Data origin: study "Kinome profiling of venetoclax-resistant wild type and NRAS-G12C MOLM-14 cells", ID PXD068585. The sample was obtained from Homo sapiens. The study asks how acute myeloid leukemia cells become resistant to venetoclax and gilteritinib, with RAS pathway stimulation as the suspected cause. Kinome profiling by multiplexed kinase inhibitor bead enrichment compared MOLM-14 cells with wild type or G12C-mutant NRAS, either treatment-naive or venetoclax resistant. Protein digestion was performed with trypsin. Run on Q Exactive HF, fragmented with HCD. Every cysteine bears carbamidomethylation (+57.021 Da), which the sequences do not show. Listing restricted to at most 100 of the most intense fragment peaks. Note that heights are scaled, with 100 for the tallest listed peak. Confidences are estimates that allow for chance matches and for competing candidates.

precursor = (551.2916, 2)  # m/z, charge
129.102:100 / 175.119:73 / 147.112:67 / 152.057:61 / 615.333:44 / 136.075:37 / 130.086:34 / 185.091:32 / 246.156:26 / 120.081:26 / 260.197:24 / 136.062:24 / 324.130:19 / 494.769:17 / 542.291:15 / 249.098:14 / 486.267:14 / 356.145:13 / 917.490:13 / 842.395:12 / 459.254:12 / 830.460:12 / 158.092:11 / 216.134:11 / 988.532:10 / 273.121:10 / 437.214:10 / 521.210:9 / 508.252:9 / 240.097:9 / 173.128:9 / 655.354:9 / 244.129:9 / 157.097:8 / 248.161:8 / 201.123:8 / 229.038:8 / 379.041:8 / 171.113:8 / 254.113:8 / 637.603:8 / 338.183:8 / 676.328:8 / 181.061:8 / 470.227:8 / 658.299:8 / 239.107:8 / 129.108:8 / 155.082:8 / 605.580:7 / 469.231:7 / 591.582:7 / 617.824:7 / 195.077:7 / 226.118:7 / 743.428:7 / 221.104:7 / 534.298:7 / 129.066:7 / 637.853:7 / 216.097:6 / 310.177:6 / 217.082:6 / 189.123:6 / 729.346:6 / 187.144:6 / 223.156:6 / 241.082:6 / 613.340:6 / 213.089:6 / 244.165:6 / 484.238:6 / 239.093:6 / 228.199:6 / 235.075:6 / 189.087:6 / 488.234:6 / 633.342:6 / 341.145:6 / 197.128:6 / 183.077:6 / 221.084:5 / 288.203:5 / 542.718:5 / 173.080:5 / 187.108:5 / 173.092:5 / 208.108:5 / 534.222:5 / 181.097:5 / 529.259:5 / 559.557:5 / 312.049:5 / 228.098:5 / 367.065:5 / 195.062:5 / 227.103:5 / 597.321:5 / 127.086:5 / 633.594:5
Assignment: [Acetyl]-AASSKPEEIK (probable, 85%)
Modifications: acetylation on the N-terminus
Molecular formula: C47H80N12O18
Mass error: -2.5 ppm
Share of listed intensity explained: 38%
From protein: Cyclin-T1 (CCNT1, O60563)
Species: Homo sapiens
Order not shown by the fragments: P6-E8
Fragment matches:
129.102: y1-H2O
147.112: y1
615.333: y5
130.086: y1-NH3
185.091: b2
260.197: y2
494.769: y9++
542.291: parent-H2O++
356.145: int. PEE
917.490: y8
842.395: b8
459.254: y8++
830.460: y7
988.532: y9
244.129: b5++
157.097: a2
254.113: b3-H2O
470.227: b5-NH3
469.231: int. PEEI
743.428: y6
484.238: int. KPEE
341.145: b4-H2O
597.321: y5-H2O